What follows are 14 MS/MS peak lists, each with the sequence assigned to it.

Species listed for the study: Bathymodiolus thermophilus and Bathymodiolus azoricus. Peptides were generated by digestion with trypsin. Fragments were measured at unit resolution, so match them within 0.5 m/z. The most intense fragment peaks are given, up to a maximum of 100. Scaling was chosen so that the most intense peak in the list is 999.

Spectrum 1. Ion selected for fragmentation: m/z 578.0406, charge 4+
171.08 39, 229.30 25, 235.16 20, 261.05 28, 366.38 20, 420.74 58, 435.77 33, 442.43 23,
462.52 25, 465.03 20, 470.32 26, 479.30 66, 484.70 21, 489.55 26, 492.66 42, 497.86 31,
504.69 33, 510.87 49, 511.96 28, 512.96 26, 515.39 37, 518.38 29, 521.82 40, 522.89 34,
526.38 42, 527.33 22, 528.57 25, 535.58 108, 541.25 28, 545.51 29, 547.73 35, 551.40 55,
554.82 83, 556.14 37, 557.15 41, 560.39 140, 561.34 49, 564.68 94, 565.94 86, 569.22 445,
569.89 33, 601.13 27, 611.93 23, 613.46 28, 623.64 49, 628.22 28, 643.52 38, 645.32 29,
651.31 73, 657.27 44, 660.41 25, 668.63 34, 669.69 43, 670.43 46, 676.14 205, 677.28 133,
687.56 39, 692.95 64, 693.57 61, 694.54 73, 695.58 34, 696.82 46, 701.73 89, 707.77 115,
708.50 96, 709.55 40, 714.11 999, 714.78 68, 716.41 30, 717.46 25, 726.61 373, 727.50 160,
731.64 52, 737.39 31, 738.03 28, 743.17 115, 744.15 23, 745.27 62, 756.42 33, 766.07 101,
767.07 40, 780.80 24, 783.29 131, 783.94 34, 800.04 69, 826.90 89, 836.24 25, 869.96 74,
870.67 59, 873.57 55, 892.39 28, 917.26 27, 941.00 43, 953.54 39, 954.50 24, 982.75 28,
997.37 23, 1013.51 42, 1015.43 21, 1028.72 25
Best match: VAIGTESSIDDLTHWDVSHVK (99%)
Mods: none; Elemental formula: C101H157N27O35; Precursor error: -0.1 ppm; Explained intensity: 37%; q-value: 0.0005
Peak labels: y4 at 470.32, y5 at 569.22, y9++ at 554.82, y12++ at 726.61, y13++ at 783.29, y14++ at 826.90, y18+++ at 676.14, y19+++ at 714.11, b2 at 171.08, b8 at 745.27

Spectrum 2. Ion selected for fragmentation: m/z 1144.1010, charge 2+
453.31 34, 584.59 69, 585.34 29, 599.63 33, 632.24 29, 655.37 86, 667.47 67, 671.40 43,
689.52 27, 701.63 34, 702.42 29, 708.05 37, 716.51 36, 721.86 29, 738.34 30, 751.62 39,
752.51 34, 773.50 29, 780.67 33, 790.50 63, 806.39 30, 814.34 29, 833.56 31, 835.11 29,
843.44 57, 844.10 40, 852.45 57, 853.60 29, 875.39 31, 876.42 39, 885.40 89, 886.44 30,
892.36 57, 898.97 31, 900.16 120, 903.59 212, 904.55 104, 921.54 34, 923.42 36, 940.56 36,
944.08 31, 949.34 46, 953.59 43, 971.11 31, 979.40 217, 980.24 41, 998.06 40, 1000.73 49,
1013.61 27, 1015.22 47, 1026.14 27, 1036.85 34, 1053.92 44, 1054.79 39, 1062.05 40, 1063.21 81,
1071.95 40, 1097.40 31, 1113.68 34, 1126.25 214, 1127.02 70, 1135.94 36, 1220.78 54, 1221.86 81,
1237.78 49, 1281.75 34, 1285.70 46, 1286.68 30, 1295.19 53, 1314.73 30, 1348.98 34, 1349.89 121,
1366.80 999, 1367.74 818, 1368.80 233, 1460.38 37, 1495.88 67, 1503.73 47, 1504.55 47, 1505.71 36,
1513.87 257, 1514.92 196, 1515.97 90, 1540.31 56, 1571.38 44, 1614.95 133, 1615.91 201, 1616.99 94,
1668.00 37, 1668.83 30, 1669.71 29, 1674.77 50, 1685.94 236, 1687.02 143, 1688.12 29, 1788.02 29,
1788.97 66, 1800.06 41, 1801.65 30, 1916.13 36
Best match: GASDGTIATFPTNTTTHLQIIK (99%)
Mods: none; Elemental formula: C100H163N27O34; Precursor error: +0.8 ppm; Explained intensity: 50%; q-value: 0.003
Peak labels: y6 at 751.62, y7 at 852.45, y8 at 953.59, y12 at 1366.80, y13 at 1513.87, y14 at 1614.95, y15 at 1685.94, y16++ at 900.16, y18++ at 979.40, b10 at 921.54, y12-NH3 at 1349.89, y13-H2O at 1495.88, y15-H2O at 1668.00, b8-H2O at 655.37, b10-H2O at 903.59, y7 iso1 at 853.60, b10-H2O iso1 at 904.55, y12 iso1 at 1367.74, y13 iso1 at 1514.92, y15 iso1 at 1687.02

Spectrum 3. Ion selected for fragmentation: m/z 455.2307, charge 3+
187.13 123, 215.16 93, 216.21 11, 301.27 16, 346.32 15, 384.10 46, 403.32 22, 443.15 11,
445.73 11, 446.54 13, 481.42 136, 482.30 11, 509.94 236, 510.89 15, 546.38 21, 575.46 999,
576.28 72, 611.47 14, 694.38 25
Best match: TLMGPGPSDVHPR (90%)
Mods: none; Elemental formula: C58H94N18O18S; Precursor error: -0.8 ppm; Explained intensity: 88%; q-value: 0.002
Peak labels: y9++ at 481.42, y10++ at 509.94, y11++ at 575.46, y11+++ at 384.10, b2 at 215.16, b4 at 403.32, a2 at 187.13

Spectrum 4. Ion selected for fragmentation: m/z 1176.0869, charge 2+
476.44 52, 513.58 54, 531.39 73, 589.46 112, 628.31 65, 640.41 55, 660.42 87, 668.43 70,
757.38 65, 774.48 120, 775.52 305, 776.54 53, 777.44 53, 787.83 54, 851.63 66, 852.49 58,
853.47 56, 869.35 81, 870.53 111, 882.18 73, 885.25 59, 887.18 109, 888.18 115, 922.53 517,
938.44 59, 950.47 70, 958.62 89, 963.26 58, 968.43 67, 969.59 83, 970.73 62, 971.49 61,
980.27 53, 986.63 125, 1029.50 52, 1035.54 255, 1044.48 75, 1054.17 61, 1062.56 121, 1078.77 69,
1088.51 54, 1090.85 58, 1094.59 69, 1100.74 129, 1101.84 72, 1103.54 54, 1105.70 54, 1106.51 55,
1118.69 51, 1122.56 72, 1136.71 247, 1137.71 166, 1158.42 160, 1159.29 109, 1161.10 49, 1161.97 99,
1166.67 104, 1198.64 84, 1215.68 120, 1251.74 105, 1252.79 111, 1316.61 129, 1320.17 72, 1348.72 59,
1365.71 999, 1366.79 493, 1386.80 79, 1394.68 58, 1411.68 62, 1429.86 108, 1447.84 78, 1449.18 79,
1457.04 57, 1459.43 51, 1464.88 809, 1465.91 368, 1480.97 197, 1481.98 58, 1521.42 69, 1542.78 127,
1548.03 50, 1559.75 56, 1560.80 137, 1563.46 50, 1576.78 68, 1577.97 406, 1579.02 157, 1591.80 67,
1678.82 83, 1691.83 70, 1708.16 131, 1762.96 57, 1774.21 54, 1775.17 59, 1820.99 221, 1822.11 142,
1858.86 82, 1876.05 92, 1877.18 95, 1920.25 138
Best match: ASSDAVNEIVNDTLFDALTEVK (99%)
Mods: none; Elemental formula: C101H163N25O39; Precursor error: +2.2 ppm; Explained intensity: 66%; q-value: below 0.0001
Peak labels: y4 at 476.44, y5 at 589.46, y6 at 660.42, y7 at 775.52, y8 at 922.53, y9 at 1035.54, y10 at 1136.71, y11 at 1251.74, y12 at 1365.71, y13 at 1464.88, y14 at 1577.97, y16 at 1820.99, y17 at 1920.25, b6 at 531.39, b8 at 774.48, b10 at 986.63, b11 at 1100.74, b12 at 1215.68, b13 at 1316.61, b14 at 1429.86, b15 at 1576.78, b16 at 1691.83, b17 at 1762.96, b18 at 1876.05, y10-H2O at 1118.69, y12-NH3 at 1348.72, y13-NH3 at 1447.84, b7-NH3 at 628.31, b8-NH3 at 757.38, b9-H2O at 869.35, b9-NH3 at 870.53, b10-H2O at 968.43, b10-NH3 at 969.59, b12-NH3 at 1198.64, b14-H2O at 1411.68, b18-NH3 at 1858.86, a10 at 958.62, y7 iso1 at 776.54, b10-NH3 iso1 at 970.73, b11 iso1 at 1101.84, y10 iso1 at 1137.71, y12 iso1 at 1366.79, y13 iso1 at 1465.91, y14 iso1 at 1579.02, y16 iso1 at 1822.11, b18 iso1 at 1877.18

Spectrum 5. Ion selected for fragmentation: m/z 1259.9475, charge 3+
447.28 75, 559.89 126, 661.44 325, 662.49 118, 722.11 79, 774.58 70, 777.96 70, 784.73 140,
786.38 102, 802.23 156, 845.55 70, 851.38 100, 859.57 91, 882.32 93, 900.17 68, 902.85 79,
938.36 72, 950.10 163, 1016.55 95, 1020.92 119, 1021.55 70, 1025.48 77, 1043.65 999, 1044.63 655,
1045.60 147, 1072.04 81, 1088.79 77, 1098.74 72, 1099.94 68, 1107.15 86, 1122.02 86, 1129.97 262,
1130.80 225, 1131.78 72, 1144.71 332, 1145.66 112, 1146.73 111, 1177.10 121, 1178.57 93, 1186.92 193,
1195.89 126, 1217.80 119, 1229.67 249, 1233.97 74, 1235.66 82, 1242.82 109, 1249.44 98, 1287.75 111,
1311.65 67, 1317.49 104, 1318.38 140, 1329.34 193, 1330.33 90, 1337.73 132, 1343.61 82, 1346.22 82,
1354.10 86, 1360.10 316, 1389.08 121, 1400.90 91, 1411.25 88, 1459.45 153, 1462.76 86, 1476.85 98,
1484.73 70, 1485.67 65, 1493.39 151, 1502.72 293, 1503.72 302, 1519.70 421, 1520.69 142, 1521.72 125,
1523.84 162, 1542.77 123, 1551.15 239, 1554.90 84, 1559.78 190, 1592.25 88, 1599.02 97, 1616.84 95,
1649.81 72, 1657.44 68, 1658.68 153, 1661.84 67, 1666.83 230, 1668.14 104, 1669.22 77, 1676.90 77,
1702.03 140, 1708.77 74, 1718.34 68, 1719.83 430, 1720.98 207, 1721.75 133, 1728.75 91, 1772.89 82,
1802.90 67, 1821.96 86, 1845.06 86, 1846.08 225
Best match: ATTGDGDDKNTTQTITVTLNDLNDETPTAITLTGNR (90%)
Mods: none; Elemental formula: C154H257N45O65; Precursor error: +0.5 ppm; Explained intensity: 33%; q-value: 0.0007
Peak labels: y4 at 447.28, y6 at 661.44, y7 at 774.58, y8 at 845.55, y10 at 1043.65, y11 at 1144.71, y27++ at 1459.45, b15 at 1519.70, b17 at 1719.83, b23++ at 1195.89, y14-H2O at 1484.73, b32-H2O++ at 1657.44, y22++ or b23-H2O++ at 1186.92, y17 or y35-H2O++ at 1845.06, y6 iso1 at 662.49, y10 iso1 at 1044.63, y11 iso1 at 1145.66, y14-H2O iso1 at 1485.67, b15 iso1 at 1520.69, b17 iso1 at 1720.98

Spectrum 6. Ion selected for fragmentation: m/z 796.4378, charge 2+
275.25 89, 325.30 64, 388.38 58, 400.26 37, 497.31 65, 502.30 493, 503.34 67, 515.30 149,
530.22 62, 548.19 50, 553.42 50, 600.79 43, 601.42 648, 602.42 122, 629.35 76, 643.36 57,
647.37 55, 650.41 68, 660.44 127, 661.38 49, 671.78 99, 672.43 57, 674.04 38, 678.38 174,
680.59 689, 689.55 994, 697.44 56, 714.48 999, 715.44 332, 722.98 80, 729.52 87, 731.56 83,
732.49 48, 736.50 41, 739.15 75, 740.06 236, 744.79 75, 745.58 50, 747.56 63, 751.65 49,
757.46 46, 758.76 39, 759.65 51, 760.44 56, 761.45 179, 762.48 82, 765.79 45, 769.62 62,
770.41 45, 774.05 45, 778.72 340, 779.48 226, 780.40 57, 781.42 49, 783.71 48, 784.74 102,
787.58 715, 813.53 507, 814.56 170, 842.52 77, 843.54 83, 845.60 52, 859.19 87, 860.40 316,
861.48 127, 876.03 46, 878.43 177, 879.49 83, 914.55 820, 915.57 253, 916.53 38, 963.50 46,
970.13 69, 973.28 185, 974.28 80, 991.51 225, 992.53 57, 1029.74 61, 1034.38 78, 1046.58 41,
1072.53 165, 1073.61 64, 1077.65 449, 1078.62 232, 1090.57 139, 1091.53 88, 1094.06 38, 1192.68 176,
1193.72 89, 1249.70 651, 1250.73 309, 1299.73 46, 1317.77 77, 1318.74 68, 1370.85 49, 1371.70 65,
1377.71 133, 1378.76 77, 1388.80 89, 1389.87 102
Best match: LTQGDYTVIVNLAGK (99%)
Mods: none; Elemental formula: C71H118N18O23; Precursor error: -0.4 ppm; Explained intensity: 72%; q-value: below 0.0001
Peak labels: y3 at 275.25, y4 at 388.38, y5 at 502.30, y6 at 601.42, y7 at 714.48, y8 at 813.53, y9 at 914.55, y10 at 1077.65, y11 at 1192.68, y12 at 1249.70, y13 at 1377.71, y13++ at 689.55, y14++ at 740.06, b4 at 400.26, b5 at 515.30, b6 at 678.38, b8 at 878.43, b9 at 991.51, b10 at 1090.57, b12 at 1317.77, b13 at 1388.80, y7-NH3 at 697.44, b3-H2O at 325.30, b5-H2O at 497.31, b6-H2O at 660.44, b7-H2O at 761.45, b8-H2O at 860.40, b10-H2O at 1072.53, b12-H2O at 1299.73, b13-NH3 at 1371.70, a6 at 650.41, a9 at 963.50, prec-H2O++ at 787.58, y5 iso1 at 503.34, y6 iso1 at 602.42, y7 iso1 at 715.44, b7-H2O iso1 at 762.48, y8 iso1 at 814.56, b8-H2O iso1 at 861.48, b8 iso1 at 879.49, y9 iso1 at 915.57, b9 iso1 at 992.53, y10 iso1 at 1078.62, b10 iso1 at 1091.53, y11 iso1 at 1193.72, y12 iso1 at 1250.73, b12 iso1 at 1318.74, y13 iso1 at 1378.76

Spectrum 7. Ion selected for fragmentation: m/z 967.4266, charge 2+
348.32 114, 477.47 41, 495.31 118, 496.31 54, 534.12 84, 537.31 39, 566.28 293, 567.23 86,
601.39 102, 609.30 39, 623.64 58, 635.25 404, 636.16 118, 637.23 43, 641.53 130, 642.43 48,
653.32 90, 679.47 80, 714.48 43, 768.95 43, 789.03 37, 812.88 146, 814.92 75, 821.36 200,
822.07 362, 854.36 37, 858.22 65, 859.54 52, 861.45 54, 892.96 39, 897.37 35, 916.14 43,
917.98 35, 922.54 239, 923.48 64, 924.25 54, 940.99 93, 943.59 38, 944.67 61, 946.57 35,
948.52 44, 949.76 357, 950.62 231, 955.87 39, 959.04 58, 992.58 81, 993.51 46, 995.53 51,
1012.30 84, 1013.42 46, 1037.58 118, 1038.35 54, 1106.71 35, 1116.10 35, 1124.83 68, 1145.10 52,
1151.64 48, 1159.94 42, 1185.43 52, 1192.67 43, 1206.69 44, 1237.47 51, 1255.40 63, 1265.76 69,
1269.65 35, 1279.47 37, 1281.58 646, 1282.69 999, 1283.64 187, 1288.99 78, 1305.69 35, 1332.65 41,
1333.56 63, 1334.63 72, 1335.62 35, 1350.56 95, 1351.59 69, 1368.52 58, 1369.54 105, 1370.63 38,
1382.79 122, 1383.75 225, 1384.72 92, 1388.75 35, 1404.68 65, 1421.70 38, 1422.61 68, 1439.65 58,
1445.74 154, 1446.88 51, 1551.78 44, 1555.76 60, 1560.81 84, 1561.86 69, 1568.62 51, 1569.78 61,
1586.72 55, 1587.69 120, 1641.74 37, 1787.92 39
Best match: EYSGDTPFDNEIAFSNK (99%)
Mods: none; Elemental formula: C85H120N20O32; Precursor error: +0.5 ppm; Explained intensity: 38%; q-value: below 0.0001
Peak labels: y3 at 348.32, y4 at 495.31, y5 at 566.28, y6 at 679.47, y8 at 922.54, y9 at 1037.58, y11 at 1281.58, y11++ at 641.53, y12 at 1382.79, y15 at 1641.74, y15++ at 821.36, b6 at 653.32, b8 at 897.37, b9 at 1012.30, b11 at 1255.40, b12 at 1368.52, b13 at 1439.65, b14 at 1586.72, b5-H2O at 534.12, b6-H2O at 635.25, b11-H2O at 1237.47, b12-H2O at 1350.56, b13-H2O at 1421.70, b13-NH3 at 1422.61, b14-H2O at 1568.62, b14-NH3 at 1569.78, y5 iso1 at 567.23, b6-H2O iso1 at 636.16, y8 iso1 at 923.48, b9 iso1 at 1013.42

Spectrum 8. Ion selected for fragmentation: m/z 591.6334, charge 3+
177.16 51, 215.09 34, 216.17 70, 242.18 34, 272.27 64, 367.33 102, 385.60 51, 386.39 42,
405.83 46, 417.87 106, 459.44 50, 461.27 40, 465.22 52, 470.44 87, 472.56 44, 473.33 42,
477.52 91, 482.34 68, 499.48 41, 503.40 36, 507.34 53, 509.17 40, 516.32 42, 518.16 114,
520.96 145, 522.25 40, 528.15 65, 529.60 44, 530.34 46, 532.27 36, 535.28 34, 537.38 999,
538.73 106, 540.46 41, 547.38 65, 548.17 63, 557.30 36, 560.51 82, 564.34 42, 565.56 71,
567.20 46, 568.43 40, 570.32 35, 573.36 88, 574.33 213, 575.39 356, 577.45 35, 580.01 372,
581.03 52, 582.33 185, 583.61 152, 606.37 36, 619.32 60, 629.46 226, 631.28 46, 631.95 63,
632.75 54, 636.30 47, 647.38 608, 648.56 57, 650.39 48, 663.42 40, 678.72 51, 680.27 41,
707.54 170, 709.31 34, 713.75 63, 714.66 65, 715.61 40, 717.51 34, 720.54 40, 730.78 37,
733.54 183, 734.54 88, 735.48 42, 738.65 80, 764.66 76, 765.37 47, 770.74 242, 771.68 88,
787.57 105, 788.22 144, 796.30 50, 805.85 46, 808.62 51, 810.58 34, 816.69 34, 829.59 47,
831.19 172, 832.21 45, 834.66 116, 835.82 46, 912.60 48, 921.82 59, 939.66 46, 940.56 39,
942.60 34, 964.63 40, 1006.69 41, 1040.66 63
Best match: TNNYGFLETPYQVVK (90%)
Mods: none; Elemental formula: C82H121N19O25; Precursor error: +0.2 ppm; Explained intensity: 13%; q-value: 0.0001
Peak labels: y5 at 636.30, y6 at 733.54, y6++ at 367.33, y7 at 834.66, y7++ at 417.87, y9++ at 538.73, b2 at 216.17, b8++ at 470.44, b9++ at 520.96, b10-H2O++ at 560.51, y6 iso1 at 734.54, y7 iso1 at 835.82

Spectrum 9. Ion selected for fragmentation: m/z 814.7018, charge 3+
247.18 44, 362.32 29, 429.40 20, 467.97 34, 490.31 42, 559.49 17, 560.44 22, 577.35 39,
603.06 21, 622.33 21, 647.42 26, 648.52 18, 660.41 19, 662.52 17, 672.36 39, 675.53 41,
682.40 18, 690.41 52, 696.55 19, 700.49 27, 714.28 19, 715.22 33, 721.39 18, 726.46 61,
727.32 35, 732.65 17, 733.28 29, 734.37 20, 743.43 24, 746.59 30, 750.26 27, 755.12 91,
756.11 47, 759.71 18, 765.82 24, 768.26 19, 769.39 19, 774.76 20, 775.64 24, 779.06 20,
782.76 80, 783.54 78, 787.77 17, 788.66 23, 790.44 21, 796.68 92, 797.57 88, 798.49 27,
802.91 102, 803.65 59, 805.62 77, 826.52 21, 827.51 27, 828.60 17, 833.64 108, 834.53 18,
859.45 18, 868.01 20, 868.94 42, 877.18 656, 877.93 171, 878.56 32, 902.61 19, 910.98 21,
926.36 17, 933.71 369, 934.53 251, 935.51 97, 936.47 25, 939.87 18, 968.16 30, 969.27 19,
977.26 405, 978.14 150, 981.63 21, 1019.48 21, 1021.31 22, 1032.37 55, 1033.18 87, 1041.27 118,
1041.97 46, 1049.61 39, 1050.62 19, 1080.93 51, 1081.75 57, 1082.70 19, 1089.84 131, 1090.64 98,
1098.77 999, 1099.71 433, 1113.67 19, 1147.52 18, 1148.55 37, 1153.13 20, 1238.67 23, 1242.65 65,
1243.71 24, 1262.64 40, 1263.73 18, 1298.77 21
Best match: FVDQSISTNTHYDPSQFEGNR (99%)
Mods: none; Elemental formula: C105H152N30O38; Precursor error: -2.0 ppm; Explained intensity: 49%; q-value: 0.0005
Peak labels: y5 at 622.33, y6 at 750.26, y11++ at 675.53, y13++ at 782.76, y14++ at 833.64, y15++ at 877.18, y16++ at 933.71, y17++ at 977.26, y18++ at 1041.27, y19++ at 1098.77, b2 at 247.18, b3 at 362.32, b4 at 490.31, b5 at 577.35, b6 at 690.41, b8 at 878.56, b13++ at 755.12, b16++ at 910.98, b6-H2O at 672.36, y19-H2O++ or y19-NH3++ at 1089.84

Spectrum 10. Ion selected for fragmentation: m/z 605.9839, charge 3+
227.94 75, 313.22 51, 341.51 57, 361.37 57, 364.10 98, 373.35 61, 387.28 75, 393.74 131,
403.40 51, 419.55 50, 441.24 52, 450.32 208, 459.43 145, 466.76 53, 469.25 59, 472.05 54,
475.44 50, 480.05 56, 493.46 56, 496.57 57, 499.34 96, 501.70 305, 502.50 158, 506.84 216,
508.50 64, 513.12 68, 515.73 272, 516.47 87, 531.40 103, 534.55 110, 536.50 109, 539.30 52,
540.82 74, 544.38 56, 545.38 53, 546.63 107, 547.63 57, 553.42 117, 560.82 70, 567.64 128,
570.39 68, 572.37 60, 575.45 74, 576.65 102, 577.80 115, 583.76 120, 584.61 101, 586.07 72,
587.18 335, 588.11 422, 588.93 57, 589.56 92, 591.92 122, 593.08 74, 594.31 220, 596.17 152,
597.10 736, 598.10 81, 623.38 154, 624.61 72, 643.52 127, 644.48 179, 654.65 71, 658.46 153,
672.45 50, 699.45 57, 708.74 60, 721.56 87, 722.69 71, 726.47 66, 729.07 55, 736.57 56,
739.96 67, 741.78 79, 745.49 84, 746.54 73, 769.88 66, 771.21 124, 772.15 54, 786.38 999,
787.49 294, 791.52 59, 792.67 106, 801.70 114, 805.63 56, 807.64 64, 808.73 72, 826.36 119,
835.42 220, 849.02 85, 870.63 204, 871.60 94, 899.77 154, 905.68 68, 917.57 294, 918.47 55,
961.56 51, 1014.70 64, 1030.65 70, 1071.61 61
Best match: SKDTVITGDIYDYVVK (99%)
Mods: none; Elemental formula: C82H130N18O28; Precursor error: -0.2 ppm; Explained intensity: 41%; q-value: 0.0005
Peak labels: y4 at 508.50, y5 at 623.38, y6 at 786.38, y7 at 899.77, y8 at 1014.70, y9 at 1071.61, y9++ at 536.50, y10++ at 587.18, y11++ at 643.52, b5 at 531.40, b6 at 644.48, b7 at 745.49, b9 at 917.57, b9++ at 459.43, b10 at 1030.65, b10++ at 515.73, b11++ at 597.10, b13++ at 736.57, b15++ at 835.42, b3-H2O at 313.22, y7++ or b9-H2O++ at 450.32, y6 iso1 at 787.49, b9 iso1 at 918.47

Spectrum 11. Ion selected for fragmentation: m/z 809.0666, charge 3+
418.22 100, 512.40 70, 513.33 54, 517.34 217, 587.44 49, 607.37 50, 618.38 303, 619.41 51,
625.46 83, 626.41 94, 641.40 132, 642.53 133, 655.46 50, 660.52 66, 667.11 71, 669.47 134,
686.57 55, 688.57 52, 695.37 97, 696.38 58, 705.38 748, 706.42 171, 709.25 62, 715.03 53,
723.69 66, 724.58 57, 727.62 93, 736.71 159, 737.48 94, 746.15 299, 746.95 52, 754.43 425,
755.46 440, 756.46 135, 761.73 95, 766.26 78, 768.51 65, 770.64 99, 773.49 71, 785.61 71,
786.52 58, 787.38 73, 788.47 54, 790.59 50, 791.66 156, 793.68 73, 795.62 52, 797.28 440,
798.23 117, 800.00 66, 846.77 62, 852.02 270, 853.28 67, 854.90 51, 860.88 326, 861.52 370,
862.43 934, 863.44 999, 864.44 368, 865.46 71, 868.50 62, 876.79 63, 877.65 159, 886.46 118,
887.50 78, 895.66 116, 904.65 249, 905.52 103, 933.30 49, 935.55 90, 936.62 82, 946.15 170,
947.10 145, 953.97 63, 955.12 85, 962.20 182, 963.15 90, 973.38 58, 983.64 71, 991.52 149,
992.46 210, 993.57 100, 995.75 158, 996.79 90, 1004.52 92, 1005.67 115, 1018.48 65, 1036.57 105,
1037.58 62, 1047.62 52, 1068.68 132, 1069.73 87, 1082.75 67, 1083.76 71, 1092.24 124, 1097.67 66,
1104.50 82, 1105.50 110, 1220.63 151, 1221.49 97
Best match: IEEMGIGRPSTFATMVSTVQDR (99%)
Mods: none; Elemental formula: C102H169N29O35S2; Precursor error: +0.1 ppm; Explained intensity: 30%; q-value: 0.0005
Peak labels: y3 at 418.22, y4 at 517.34, y5 at 618.38, y6 at 705.38, y8 at 935.55, y9 at 1036.57, y14++ at 770.64, y18++ at 962.20, y20++ at 1092.24, b8 at 886.46, b9 at 983.64, b13++ at 695.37, b14++ at 746.15, b16++ at 860.88, b17++ at 904.65, b18++ at 955.12, b19++ at 1004.52, b20++ at 1068.68, b17-H2O++ at 895.66, b18-H2O++ at 946.15, b19-H2O++ at 995.75, y5 iso1 at 619.41, y6 iso1 at 706.42, b8 iso1 at 887.50, y9 iso1 at 1037.58

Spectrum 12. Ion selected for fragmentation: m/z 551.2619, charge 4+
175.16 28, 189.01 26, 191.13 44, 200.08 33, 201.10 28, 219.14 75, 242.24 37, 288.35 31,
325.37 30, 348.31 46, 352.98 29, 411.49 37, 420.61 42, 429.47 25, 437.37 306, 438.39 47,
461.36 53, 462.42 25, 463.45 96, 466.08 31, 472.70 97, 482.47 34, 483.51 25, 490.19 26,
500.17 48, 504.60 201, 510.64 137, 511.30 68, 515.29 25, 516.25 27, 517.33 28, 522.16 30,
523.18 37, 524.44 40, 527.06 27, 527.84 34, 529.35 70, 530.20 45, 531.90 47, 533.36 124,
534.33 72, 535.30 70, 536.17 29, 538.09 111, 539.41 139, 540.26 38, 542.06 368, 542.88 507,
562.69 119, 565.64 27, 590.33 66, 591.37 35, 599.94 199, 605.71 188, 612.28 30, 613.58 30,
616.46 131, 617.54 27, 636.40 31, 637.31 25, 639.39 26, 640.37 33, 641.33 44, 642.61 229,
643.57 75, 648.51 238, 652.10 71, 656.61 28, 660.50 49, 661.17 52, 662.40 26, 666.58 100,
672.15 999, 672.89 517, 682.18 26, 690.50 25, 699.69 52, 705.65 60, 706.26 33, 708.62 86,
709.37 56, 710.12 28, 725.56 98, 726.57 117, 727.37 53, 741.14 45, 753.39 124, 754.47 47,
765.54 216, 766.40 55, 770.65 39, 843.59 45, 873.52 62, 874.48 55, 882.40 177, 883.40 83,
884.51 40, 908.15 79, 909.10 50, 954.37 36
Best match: STAQEGVNAITHSSDEDNAKK (90%)
Mods: none; Elemental formula: C88H144N28O38; Precursor error: -0.5 ppm; Explained intensity: 29%; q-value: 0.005
Peak labels: y11++ at 616.46, y12++ at 672.89, y13++ at 708.62, y13+++ at 472.70, y14++ at 765.54, y14+++ at 510.64, y16+++ at 562.69, y19+++ at 672.15, b2 at 189.01, b5 at 517.33, b12++ or y17+++ at 605.71

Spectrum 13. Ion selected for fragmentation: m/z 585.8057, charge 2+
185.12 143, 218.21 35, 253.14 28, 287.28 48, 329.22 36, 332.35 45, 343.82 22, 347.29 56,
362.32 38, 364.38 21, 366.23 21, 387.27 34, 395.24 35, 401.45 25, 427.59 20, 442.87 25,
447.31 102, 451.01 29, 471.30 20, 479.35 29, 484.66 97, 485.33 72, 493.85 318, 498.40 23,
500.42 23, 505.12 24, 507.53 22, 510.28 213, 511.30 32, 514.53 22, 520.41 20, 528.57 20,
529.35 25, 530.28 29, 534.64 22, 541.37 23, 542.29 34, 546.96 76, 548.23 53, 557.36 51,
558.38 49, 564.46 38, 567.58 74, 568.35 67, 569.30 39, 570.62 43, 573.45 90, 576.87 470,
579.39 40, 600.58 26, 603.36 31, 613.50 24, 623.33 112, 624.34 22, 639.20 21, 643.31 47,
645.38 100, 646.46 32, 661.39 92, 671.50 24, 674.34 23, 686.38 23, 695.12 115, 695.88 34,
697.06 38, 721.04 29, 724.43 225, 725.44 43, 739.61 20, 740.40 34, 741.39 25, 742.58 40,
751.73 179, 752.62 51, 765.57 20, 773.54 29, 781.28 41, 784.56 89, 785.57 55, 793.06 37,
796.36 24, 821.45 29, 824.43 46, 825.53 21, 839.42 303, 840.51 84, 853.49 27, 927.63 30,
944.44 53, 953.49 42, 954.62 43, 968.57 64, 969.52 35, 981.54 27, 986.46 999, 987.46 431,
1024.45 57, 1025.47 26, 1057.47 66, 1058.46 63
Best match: LAFDTLYEAK (99%)
Mods: none; Elemental formula: C55H83N11O17; Precursor error: +0.0 ppm; Explained intensity: 61%; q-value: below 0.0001
Peak labels: y2 at 218.21, y3 at 347.29, y4 at 510.28, y5 at 623.33, y6 at 724.43, y7 at 839.42, y8 at 986.46, y8++ at 493.85, y9 at 1057.47, b2 at 185.12, b4 at 447.31, b5 at 548.23, b6 at 661.39, b7 at 824.43, b8 at 953.49, b9 at 1024.45, y3-H2O at 329.22, y7-H2O at 821.45, y8-H2O at 968.57, y8-H2O++ at 484.66, b5-H2O at 530.28, b6-H2O at 643.31, prec-H2O++ at 576.87, y4 iso1 at 511.30, y5 iso1 at 624.34, y6 iso1 at 725.44, b7 iso1 at 825.53, y7 iso1 at 840.51, y8 iso1 at 987.46, b9 iso1 at 1025.47

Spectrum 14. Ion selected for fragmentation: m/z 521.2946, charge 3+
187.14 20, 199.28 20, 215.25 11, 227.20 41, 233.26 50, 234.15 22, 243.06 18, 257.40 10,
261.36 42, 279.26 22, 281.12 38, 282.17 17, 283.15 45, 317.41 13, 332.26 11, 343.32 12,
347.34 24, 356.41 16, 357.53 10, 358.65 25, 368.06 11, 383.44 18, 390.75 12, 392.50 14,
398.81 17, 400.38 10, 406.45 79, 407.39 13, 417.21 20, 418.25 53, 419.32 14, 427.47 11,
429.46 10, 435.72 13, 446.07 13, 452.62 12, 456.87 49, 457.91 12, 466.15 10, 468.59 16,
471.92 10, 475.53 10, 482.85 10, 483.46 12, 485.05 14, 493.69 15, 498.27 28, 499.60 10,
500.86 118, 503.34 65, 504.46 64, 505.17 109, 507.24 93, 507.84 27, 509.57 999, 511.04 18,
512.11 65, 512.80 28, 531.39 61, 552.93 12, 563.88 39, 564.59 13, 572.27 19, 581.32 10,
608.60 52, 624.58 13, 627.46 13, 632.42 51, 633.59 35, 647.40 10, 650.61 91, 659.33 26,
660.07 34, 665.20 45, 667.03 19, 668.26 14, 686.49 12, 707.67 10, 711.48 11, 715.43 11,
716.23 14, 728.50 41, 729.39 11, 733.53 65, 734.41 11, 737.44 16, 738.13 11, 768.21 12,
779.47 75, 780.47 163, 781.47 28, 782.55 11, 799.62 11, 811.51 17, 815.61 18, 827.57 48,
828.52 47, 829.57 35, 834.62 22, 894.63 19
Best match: ILGVDETTTTIALSK (90%)
Mods: none; Elemental formula: C68H120N16O25; Precursor error: +0.6 ppm; Explained intensity: 14%; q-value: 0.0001
Peak labels: y3 at 347.34, y4 at 418.25, y5 at 531.39, y6 at 632.42, y7 at 733.53, y8 at 834.62, b2 at 227.20, b5 at 498.27, b7 at 728.50, b10-H2O++ at 507.24, a2 at 199.28, y4 iso1 at 419.32, b7 iso1 at 729.39, y7 iso1 at 734.41